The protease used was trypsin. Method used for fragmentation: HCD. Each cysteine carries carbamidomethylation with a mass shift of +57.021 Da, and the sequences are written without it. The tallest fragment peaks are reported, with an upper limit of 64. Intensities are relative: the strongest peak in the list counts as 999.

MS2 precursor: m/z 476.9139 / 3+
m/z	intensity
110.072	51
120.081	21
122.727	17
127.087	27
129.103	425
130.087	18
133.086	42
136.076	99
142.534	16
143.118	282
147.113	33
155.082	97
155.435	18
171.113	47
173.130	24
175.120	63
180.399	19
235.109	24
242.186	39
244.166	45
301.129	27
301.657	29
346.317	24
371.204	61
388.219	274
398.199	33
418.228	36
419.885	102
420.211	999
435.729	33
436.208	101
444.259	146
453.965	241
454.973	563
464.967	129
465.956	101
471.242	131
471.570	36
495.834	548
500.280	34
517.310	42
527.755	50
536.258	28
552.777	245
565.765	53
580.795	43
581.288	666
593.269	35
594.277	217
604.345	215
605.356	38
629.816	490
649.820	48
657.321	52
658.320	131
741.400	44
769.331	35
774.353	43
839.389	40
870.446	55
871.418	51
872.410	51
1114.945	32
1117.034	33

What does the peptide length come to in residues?
Residue count: 15.

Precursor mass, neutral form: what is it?
First m/z − 1.00728, then × 3: 1427.720 Da.

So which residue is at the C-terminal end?
Lysine, written K.

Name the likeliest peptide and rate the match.
GLPGYAGRPGN[Deamidated]SGPK
Conf.: secure

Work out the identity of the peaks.
129.103 [y1-H2O], 130.087 [y1-NH3], 136.076 [imm Y], 143.118 [a2], 147.113 [y1], 171.113 [b2], 244.166 [y2], 388.219 [y4], 420.211 [y13 3+], 435.729 [y9 2+], 471.242 [y10 2+], 552.777 [y11 2+], 581.288 [y12 2+], 629.816 [y13 2+], 657.321 [y7], 870.446 [y9]